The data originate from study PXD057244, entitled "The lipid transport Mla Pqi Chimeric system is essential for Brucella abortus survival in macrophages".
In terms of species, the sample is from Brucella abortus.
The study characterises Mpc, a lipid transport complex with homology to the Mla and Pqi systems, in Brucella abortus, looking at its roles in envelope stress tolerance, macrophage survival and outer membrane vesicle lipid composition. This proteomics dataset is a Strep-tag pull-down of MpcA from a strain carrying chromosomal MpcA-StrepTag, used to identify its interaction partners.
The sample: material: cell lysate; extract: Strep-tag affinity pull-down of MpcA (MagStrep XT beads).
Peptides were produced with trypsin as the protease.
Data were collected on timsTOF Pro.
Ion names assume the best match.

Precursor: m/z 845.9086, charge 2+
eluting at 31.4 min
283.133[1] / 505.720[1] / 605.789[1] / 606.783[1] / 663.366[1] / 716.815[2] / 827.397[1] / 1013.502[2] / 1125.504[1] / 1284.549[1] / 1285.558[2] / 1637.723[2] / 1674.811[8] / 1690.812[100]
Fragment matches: [(1284.55, "b11"), (605.79, "y10-NH3^2"), (505.72, "b9-H2O^2"), (1690.81, "precursor"), (1285.56, "b11+i")]
Peptide call: DKGYSQADYQQFLK
How sure: 0.60
Competing matches: none of these [0.40]
Measured neutral mass: 1689.803 Da